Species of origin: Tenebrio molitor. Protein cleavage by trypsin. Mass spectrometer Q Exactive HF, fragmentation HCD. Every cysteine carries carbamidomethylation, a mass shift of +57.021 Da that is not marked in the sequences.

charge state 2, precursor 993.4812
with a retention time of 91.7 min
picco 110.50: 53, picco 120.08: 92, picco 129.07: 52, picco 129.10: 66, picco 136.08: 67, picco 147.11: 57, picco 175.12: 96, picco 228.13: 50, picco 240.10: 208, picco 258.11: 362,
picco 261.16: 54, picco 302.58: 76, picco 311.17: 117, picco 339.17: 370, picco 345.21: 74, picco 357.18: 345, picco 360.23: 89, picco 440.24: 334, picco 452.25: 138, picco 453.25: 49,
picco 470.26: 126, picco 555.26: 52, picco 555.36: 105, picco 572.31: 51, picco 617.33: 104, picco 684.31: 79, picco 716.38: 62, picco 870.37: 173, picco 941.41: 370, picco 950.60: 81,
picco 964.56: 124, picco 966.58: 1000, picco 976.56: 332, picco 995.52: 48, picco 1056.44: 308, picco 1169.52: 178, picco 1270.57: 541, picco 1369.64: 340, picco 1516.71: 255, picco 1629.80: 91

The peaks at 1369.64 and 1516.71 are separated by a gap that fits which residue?
The gap amounts to 147.07; the matching residue is phenylalanine (F) at residue mass 147.07.

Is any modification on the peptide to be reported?
No reportable modification.

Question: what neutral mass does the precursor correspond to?
(m/z − 1.00728) × 2 = 1984.948 Da.

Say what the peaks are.
175.12,y1 +R
440.24,y3 +HQ
555.26,y4 +D
684.31,y5 +E
870.37,y7 +GE
941.41,y8 +A
1056.44,y9 +D
1169.52,y10 +I
1270.57,y11 +T
1369.64,y12 +V
1516.71,y13 +F
1629.80,y14 +L
258.11,b2 +EQ
357.18,b3 +V
470.26,b4 +L
617.33,b5 +F
240.10,b2-18
339.17,b3-18
452.25,b4-18
129.07,internal AG
228.13,internal QV
261.16,internal LF
360.23,internal VLF
120.08,F immonium

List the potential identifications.
EQVLFVTIDAGEEDHQR
Conf.: 0.99

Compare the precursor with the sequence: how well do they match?
m/z calculated: 993.4818. Resulting error: -0.6 ppm.

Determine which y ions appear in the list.
y1, y3, y4, y5, y7, y8, y9, y10, y11, y12, y13 and y14.